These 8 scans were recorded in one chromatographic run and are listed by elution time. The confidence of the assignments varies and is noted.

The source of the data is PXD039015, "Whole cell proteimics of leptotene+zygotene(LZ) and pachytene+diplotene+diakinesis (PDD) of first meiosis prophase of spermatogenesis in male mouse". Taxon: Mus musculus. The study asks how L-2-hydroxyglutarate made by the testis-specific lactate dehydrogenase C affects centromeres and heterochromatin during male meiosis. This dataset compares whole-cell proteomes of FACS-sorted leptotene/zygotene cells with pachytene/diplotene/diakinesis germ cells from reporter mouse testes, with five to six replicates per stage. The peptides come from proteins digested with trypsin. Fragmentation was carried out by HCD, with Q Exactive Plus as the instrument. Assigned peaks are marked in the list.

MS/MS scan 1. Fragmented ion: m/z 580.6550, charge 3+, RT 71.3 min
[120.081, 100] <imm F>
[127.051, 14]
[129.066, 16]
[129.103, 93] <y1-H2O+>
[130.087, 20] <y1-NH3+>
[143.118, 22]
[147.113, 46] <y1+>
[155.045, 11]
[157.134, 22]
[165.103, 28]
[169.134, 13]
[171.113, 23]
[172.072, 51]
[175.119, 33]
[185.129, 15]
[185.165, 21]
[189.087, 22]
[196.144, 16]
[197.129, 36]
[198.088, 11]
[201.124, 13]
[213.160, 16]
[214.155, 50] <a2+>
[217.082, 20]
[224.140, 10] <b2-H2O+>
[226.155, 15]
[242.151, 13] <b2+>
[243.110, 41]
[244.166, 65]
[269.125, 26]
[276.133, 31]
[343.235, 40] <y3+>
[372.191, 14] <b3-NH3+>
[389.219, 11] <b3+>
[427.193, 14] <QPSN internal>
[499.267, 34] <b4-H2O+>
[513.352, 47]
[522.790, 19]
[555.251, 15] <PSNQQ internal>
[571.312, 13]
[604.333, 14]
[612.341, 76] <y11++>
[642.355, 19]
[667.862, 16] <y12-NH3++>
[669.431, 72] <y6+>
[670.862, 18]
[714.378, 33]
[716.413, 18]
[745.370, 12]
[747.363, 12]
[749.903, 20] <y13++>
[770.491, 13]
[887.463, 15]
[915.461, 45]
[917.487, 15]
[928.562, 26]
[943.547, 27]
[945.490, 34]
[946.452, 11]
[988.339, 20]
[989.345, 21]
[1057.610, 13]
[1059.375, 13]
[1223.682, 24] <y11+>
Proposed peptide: QIFQPSNQQPTKPVK
How sure: 0.90
Precursor error: +3.8 ppm
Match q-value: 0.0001
Order not shown by the fragments: Q1-I2, P5-Q9, P10-K12, P13-V14

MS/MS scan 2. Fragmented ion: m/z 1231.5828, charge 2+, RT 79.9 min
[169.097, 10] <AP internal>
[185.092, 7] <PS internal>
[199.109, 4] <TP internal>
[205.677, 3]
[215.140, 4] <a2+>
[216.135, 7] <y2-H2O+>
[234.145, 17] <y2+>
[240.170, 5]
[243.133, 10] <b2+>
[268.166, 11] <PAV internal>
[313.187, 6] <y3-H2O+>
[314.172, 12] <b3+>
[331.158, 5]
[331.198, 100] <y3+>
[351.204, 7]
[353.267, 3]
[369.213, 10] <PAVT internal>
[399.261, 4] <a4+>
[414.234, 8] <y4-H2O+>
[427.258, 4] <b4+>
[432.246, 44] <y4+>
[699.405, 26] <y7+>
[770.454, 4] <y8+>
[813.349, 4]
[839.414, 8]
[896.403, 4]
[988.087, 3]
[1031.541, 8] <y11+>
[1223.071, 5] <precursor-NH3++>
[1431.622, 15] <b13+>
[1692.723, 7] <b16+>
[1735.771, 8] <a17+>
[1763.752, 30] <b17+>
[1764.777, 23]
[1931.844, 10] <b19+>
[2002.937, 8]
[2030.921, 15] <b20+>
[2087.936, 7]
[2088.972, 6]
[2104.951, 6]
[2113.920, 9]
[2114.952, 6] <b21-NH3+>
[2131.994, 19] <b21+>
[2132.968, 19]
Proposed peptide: LEAIEDDSGRETDSSSAPAVTPSK
How sure: 0.90
Precursor error: +2.2 ppm
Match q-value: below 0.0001
Species: Mus musculus
Order not shown by the fragments: L1-E2, E5-D13, P18-A19, S23-K24

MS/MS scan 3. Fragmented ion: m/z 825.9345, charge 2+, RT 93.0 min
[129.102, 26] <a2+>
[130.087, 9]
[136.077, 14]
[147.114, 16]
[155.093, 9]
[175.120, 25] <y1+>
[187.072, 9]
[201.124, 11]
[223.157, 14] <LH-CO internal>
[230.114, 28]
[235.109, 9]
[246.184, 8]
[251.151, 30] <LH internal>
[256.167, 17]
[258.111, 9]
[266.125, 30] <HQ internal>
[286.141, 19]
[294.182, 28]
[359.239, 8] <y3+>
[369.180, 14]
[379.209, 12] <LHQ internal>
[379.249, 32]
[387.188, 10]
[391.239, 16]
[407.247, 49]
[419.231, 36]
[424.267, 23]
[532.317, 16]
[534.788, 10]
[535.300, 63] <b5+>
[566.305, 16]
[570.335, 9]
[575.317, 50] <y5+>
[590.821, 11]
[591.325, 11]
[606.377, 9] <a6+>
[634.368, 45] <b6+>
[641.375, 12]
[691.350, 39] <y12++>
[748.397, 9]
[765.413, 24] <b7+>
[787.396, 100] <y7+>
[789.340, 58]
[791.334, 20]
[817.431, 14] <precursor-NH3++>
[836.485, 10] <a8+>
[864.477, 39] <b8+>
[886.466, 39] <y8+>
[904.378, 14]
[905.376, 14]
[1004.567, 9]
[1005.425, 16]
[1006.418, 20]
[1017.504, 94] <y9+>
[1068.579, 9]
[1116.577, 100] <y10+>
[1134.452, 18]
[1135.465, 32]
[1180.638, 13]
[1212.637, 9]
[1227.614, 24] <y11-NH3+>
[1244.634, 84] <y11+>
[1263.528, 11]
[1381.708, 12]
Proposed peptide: GVLHQVMVPDSEALR
How sure: 0.90
Precursor error: -0.9 ppm
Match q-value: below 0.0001
Species: Mus musculus
Order not shown by the fragments: G1-L3, P9-D10, S11-E12, A13-L14

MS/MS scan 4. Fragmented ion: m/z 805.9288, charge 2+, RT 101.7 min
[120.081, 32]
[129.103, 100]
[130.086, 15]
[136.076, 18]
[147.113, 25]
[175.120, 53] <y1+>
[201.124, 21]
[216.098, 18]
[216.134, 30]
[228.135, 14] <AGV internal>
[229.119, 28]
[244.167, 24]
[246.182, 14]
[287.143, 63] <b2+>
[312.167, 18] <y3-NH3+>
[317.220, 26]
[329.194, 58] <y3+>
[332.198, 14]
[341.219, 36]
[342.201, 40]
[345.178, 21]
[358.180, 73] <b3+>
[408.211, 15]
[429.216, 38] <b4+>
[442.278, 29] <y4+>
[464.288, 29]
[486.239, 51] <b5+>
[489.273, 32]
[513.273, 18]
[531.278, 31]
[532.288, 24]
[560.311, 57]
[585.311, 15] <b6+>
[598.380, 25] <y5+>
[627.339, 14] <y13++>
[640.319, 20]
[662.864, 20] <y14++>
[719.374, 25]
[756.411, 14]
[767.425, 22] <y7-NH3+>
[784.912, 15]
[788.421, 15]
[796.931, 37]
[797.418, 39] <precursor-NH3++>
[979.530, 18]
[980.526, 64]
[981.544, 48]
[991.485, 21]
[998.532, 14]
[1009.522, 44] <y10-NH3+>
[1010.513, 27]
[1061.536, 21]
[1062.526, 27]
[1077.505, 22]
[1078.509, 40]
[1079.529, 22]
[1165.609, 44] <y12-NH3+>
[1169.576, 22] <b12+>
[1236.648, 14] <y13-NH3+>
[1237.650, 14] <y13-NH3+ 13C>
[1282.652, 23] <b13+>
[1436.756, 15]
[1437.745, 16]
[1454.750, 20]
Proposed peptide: [+42.0106]-MLAAGVGGQGERLPGR
How sure: 0.99
Precursor error: +4.5 ppm
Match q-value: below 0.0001
Order not shown by the fragments: M1-L2, G7-E11, P14-G15

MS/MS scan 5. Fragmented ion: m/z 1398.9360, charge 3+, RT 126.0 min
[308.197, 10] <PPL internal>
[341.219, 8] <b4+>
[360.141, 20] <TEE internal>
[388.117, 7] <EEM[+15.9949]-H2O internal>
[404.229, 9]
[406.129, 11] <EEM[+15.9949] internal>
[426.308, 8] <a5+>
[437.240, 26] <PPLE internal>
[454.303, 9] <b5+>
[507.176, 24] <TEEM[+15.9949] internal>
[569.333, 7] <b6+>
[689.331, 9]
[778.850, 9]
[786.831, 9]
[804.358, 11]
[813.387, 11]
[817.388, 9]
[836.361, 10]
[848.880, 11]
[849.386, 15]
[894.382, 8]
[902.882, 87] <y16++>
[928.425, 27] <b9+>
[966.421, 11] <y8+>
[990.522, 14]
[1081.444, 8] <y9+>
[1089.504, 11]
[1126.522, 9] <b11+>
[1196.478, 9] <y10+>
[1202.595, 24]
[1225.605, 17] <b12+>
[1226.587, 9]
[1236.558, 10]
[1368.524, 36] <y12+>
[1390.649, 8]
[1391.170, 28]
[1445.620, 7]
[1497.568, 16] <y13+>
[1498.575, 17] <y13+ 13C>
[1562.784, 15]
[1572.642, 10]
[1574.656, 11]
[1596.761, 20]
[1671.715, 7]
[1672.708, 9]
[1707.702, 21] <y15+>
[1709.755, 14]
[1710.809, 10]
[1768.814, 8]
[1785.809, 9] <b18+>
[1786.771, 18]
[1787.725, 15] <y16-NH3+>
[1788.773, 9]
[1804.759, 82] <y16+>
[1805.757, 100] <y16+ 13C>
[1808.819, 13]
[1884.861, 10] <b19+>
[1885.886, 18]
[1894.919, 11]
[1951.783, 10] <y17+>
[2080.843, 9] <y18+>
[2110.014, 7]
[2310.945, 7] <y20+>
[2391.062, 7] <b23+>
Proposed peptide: LGLGIDEDDPTVDDTSAAVTEEM[+15.9949]PPLEGDDDTSRMEEVD
How sure: 0.90
Precursor error: +1.8 ppm
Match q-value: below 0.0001
Species: Mus musculus
Order not shown by the fragments: L1-G4, E7-D9, P10-T11, D13-A18, T20-E21, P25-L26, G28-D29, T32-D39

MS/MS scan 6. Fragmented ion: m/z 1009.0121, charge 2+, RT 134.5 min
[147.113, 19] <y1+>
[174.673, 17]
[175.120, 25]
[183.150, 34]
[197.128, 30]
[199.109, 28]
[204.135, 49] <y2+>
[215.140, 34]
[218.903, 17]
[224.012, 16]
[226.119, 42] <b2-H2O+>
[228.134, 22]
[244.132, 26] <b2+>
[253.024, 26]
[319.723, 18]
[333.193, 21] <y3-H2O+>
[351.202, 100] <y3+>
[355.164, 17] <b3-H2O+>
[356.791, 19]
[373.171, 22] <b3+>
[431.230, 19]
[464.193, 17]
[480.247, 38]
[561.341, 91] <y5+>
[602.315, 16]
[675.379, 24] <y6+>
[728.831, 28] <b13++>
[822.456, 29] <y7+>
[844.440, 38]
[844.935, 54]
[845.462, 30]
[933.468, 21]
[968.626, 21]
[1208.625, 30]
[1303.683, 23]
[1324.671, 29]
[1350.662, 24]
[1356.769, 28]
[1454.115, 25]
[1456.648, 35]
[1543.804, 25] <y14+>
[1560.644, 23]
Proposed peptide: DKETGMSSLFVFNPIFGK
How sure: 0.99
Precursor error: +3.5 ppm
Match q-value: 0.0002
Species: Mus musculus
Order not shown by the fragments: D1-K2, G5-V11, P14-I15

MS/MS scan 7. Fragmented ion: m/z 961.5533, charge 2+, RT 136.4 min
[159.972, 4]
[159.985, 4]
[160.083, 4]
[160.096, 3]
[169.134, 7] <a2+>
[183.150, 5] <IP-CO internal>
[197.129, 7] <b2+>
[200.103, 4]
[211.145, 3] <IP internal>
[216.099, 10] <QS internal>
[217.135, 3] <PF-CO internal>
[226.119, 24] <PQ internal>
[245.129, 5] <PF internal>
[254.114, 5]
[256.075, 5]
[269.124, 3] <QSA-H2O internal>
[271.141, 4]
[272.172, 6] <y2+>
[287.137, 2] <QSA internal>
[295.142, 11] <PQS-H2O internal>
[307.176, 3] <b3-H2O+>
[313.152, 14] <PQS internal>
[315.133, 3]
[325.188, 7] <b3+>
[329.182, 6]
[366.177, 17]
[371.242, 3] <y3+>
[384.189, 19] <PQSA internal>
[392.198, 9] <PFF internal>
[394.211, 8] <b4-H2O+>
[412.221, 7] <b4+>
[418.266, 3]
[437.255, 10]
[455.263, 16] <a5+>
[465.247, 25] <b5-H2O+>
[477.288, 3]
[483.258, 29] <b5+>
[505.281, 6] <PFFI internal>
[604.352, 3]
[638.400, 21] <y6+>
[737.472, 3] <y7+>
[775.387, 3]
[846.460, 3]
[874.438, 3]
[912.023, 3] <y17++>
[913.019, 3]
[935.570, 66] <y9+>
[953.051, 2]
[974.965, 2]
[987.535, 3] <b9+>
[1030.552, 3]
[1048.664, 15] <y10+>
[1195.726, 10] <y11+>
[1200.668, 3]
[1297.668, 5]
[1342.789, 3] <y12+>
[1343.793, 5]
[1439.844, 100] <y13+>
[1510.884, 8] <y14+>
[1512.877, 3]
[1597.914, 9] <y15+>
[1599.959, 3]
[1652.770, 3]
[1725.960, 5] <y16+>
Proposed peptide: VPQSAPFFIPTVPGLVPR
How sure: 0.99
Precursor error: +4.9 ppm
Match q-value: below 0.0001
Species: Mus musculus
Order not shown by the fragments: P10-T11, P13-L15, P17-R18

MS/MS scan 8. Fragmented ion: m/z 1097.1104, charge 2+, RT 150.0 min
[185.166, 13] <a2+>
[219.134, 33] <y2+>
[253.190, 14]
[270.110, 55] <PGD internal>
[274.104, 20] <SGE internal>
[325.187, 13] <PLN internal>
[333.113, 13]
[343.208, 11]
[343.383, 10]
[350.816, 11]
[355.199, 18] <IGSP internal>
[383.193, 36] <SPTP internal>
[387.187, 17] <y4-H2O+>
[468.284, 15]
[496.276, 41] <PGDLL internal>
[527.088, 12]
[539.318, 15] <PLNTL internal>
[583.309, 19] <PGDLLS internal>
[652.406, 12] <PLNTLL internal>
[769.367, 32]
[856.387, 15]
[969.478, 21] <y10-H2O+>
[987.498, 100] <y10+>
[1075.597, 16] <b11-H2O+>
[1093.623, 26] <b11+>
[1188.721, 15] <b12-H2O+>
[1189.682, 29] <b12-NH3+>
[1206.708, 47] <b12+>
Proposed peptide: VIGSPTPLNTLLPGDLLSGESI
How sure: 0.60